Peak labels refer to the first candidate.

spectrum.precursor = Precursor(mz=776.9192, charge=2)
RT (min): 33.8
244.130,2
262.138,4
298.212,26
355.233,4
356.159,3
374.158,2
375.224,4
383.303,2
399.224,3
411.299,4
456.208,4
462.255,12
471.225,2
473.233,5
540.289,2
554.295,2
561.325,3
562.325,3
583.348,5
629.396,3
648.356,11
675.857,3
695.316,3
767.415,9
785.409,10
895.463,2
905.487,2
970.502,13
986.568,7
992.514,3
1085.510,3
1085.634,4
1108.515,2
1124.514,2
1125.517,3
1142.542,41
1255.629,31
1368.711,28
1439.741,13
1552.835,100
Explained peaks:
| m/z | ion |
|---|---|
| 1552.835 | p |
| 1142.542 | y11 |
| 1255.629 | y12 |
| 1368.711 | y13 |
| 298.212 | b3 |
| 1439.741 | y14 |
| 970.502 | y9 |
| 462.255 | y4 |
| 648.356 | y6 |
| 785.409 | y7 |
| 767.415 | y7-H2O |
| 583.348 | b6 |
| 375.224 | y3 |
| 355.233 | internal ALLG |
| 262.138 | y2 |
| 411.299 | b4 |
| 992.514 | b10 |
| 1125.517 | y11-NH3 |
| 675.857 | y13-H2O++ |
| 1085.510 | y10 |
| 561.325 | y5 |
| 399.224 | internal LLGD |
| 244.130 | y2-H2O |
| 383.303 | a4 |
| 905.487 | b9 |
| 895.463 | y8-H2O |
Peptide: LALLGDGQHSVSLDK
Chance of being right: 99%
Modified residues: none
Chemical formula: C67H113N19O23
Monoisotopic mass: 1551.8257 Da
Precursor mass error: -1.2 ppm
Cleavages seen: 12 of 14
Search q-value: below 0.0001
Taxon: Caulobacter vibrioides
Precursor neutral mass: 1551.824 Da
Residues whose order the peaks leave open: G7-Q8, D14-K15

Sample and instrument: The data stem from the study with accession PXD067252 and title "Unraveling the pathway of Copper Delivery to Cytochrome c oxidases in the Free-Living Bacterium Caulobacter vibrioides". Sample origin: Caulobacter vibrioides NA1000. Digestion of the proteins employed trypsin. Source instrument: timsTOF Pro.